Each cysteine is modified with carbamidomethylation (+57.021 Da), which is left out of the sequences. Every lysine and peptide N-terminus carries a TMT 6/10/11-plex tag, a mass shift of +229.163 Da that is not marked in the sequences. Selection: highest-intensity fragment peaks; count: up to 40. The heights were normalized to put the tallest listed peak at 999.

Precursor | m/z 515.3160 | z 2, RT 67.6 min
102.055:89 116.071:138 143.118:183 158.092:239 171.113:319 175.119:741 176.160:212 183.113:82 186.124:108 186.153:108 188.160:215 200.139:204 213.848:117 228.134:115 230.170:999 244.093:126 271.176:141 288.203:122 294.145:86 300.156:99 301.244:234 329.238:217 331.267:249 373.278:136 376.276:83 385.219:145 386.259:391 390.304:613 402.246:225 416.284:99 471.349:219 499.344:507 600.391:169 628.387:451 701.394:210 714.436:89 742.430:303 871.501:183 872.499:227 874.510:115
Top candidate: VGLENIR
Match confidence: 0.99
Formula: C42[13C]4H81N12[15N]O13; Theoretical neutral mass: 1028.6181 Da; Mass error: -0.7 ppm; Intensity explained: 70%; Cleavages seen: 6 of 6; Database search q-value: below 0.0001; Measured neutral mass: 1028.617 Da; Order not fixed by the main ion series: none
Matched peaks: 102.055: imm E, 143.118: internal-GL-CO, 158.092: y1-NH3, 171.113: internal-GL, 175.119: y1, 200.139: internal-NI-CO, 228.134: internal-NI, 230.170: intact tag, 244.093: internal-EN, 271.176: y2-NH3, 288.203: y2, 300.156: internal-GLE, 301.244: a1, 329.238: b1, 385.219: y3-NH3, 386.259: b2, 402.246: y3, 471.349: a3, 499.344: b3, 600.391: a4, 628.387: b4, 701.394: y6, 714.436: a5, 742.430: b5

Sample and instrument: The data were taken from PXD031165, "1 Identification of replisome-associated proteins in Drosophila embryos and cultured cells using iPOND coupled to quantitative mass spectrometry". Species sampled: Drosophila melanogaster. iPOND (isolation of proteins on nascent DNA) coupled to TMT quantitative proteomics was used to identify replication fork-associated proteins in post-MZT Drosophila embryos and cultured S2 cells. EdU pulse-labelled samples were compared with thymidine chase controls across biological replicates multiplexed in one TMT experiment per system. The proteins underwent trypsin digestion. How were the ions fragmented? By HCD.